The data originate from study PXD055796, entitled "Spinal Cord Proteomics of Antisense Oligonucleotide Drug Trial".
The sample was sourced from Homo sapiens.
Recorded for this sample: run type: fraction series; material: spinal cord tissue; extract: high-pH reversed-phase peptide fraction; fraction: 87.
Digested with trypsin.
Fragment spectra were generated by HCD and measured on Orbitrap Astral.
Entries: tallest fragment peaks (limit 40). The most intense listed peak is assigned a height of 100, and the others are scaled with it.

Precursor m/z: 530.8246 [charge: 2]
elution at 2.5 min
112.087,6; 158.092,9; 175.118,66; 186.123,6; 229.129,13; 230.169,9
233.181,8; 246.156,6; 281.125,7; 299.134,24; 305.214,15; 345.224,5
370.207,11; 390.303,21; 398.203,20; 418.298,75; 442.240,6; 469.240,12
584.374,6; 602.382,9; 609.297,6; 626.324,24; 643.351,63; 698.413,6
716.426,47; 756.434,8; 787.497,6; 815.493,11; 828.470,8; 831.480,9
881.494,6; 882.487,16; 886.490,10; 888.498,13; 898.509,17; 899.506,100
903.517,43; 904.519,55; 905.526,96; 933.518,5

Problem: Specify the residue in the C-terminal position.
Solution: Arginine, R.

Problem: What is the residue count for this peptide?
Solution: Length: 7 residues.

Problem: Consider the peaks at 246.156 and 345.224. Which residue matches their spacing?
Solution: The difference is 99.068, which corresponds to valine (V), residue mass 99.068.

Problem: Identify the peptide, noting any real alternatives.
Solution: {"(+304.21)-LPSNVAR": "confident"}

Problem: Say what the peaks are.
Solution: immonium R-NH3 112.087, y1-NH3 158.092, y1 175.118, y2-NH3 229.129, y2 246.156, PSN-H2O internal 281.125, PSN internal 299.134, intact tag 305.214, y3 345.224, a1 390.303, PSNV internal 398.203, b1 418.298, y4-NH3 442.240, PSNVA internal 469.240, b3-H2O 584.374, b3 602.382, y6-NH3 626.324, y6 643.351, b4-H2O 698.413, b4 716.426, a5 787.497, b5 815.493

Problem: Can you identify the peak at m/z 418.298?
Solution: The peak at m/z 418.298 comes from b1, that is, the first residue (L), charge 1+.